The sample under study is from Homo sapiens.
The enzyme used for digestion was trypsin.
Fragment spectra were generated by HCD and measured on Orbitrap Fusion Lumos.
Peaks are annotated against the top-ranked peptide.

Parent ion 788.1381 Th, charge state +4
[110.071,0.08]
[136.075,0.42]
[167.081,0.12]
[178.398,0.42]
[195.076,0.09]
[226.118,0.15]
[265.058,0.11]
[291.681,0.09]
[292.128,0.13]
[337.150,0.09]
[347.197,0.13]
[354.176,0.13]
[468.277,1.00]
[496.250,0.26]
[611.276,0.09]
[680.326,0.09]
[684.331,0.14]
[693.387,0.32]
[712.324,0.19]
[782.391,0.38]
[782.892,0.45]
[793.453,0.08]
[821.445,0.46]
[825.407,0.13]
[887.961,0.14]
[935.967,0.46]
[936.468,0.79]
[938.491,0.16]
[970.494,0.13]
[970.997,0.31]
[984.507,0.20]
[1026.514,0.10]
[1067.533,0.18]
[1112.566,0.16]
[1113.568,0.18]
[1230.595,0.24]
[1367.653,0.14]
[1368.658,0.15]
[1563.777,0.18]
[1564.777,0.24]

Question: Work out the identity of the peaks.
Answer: 110.07 [imm. H], 136.08 [imm. Y], 226.12 [internal PQ], 265.06 [internal PS(ph)], 292.13 [internal QY], 354.18 [internal PQQ], 468.28 [b1], 496.25 [y4], 611.28 [y5], 684.33 [y11^2+], 693.39 [b3], 712.32 [y6], 782.39 [y13^2+], 782.89 [y13^2+ 13C], 793.45 [a4], 821.45 [b4], 825.41 [y7], 938.49 [y8], 970.49 [y17-H3PO4^2+], 984.51 [b5], 1067.53 [y9], 1112.57 [b6], 1113.57 [b6 13C], 1230.60 [y10], 1367.65 [y11], 1368.66 [y11 13C], 1563.78 [y13], 1564.78 [y13 13C]

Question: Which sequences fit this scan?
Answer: {"(tmtpro)-YPQQYQPS(ph)PLPVHYELLTDGYTR": 0.99}

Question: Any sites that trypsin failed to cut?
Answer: No missed cleavages.

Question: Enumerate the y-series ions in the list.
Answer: y4, y5, y6, y7, y8, y9, y10, y11 and y13.

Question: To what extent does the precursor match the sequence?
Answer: The deviation from the calculated m/z of 788.1381 is 0.0 ppm.

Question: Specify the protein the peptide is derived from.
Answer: Putative RNA-binding protein 15B (RBM15B, Q8NDT2), residues 497 to 519.